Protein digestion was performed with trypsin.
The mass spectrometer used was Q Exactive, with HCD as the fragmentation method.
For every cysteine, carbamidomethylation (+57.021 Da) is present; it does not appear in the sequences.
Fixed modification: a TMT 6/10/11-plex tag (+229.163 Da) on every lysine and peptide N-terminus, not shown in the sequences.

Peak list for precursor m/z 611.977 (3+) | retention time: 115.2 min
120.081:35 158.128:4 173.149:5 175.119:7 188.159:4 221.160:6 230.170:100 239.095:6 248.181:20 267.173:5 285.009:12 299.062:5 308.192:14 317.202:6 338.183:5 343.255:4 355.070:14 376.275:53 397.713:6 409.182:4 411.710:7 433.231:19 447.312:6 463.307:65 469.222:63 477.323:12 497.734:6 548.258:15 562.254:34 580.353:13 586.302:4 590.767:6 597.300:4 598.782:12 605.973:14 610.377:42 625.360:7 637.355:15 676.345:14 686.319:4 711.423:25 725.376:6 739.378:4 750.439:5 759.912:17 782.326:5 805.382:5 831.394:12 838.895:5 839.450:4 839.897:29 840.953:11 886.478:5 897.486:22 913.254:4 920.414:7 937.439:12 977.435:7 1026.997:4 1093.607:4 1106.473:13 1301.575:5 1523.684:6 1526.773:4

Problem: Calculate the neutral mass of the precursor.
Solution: Mass (neutral) 1832.909 Da, computed as (m/z − 1.00728) × 3.

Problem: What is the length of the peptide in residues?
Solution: Number of residues: 11.

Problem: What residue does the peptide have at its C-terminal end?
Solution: Lysine, written K.

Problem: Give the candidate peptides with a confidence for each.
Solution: {"FRCEDGETFSK": 0.99}

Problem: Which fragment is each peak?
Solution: 120.08 [Imm-F] | 230.17 [intact tag] | 267.17 [b2++] | 338.18 [b3-H2O++] | 376.28 [y1+] | 411.71 [b4++] | 463.31 [y2+] | 469.22 [b5++] | 497.73 [b6++] | 562.25 [b7++] | 605.97 [precursor-H2O+++] | 610.38 [y3+] | 676.35 [b3-NH3+] | 686.32 [b9++] | 711.42 [y4+] | 805.38 [b4-NH3+] | 897.49 [y6+] | 920.41 [b5-NH3+] | 937.44 [b5+] | 977.44 [b6-NH3+] | 1106.47 [b7-NH3+]

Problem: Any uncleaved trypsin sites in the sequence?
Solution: Missed cleavages: 1; C-terminal to R2.